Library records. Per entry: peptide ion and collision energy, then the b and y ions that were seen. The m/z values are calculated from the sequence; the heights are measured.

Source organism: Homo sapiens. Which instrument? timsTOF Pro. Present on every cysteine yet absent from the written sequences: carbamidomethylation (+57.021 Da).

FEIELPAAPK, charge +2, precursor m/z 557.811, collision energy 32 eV
315.203	55	y3
390.202	58	b3
483.293	100	y5
596.377	37	y6
725.419	25	y7
729.382	6	b6
838.503	51	y8
967.546	39	y9

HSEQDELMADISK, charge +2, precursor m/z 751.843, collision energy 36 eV
347.229	91	y3
462.256	96	y4
482.199	83	b4
533.293	70	y5
597.226	64	b5
664.333	66	y6
726.269	64	b6
777.417	85	y7
839.353	77	b7
970.393	85	b8
1021.487	67	y9
1041.431	74	b9
1156.458	57	b10
1365.620	100	y12

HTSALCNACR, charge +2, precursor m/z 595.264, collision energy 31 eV
326.146	100	b3
510.267	77	b5
680.260	56	y5
793.344	41	y6
951.414	52	y8
1052.461	53	y9

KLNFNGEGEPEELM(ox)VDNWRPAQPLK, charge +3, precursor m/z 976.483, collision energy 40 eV
653.398	57	y6
672.807	93	b12^2
674.362	94	b6
803.405	34	b7
809.499	46	y7
969.991	78	y16^2
989.469	41	b9
1034.512	84	y17^2
1063.023	99	y18^2
1138.026	82	b19^2
1156.055	100	y20^2
1286.100	82	b22^2
1391.169	98	b24^2

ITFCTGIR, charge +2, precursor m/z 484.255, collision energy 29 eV
345.224	33	y3
446.272	23	y4
606.303	64	y5
753.371	100	y6
854.419	44	y7

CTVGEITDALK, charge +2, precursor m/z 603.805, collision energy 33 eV
262.086	94	b2
361.154	45	b3
660.393	41	y6
846.457	100	y8
945.525	8	y9
1046.573	40	y10